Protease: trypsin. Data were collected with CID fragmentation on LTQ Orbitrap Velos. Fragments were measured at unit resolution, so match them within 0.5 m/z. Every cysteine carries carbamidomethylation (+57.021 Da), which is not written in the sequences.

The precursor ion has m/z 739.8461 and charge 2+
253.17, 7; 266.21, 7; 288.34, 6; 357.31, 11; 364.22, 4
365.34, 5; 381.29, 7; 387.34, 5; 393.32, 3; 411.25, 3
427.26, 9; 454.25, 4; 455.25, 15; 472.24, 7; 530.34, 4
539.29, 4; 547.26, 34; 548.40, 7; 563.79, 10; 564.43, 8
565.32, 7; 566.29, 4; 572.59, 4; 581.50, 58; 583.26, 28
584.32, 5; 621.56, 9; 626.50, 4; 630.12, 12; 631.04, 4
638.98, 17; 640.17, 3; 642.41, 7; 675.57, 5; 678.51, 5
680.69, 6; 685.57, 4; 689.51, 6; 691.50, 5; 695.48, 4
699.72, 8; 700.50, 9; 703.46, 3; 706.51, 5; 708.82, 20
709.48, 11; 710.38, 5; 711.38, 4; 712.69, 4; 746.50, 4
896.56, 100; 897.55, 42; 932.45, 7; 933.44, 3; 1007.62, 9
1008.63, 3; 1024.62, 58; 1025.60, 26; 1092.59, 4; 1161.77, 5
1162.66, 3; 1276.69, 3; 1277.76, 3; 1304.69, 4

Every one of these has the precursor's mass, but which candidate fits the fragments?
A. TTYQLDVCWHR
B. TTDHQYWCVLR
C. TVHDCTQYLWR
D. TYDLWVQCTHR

Choice B (TTDHQYWCVLR).

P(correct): 99%
Annotated peaks: y2 = 288.34; y3 = 387.34; y4 = 547.26; y6 = 896.56; y7 = 1024.62; y8 = 1161.77; y8(2+) = 581.50; y9(2+) = 638.98; y10(2+) = 689.51; b4 = 455.25; b5 = 583.26; b6 = 746.50; b7 = 932.45; b8 = 1092.59; b10 = 1304.69; y4-NH3 = 530.34; y7-NH3 = 1007.62; y9-H2O(2+) = 630.12; a4 = 427.26; y4 13C = 548.40; b5 13C = 584.32; y6 13C = 897.55; b7 13C = 933.44; y7-NH3 13C = 1008.63; y7 13C = 1025.60; y8 13C = 1162.66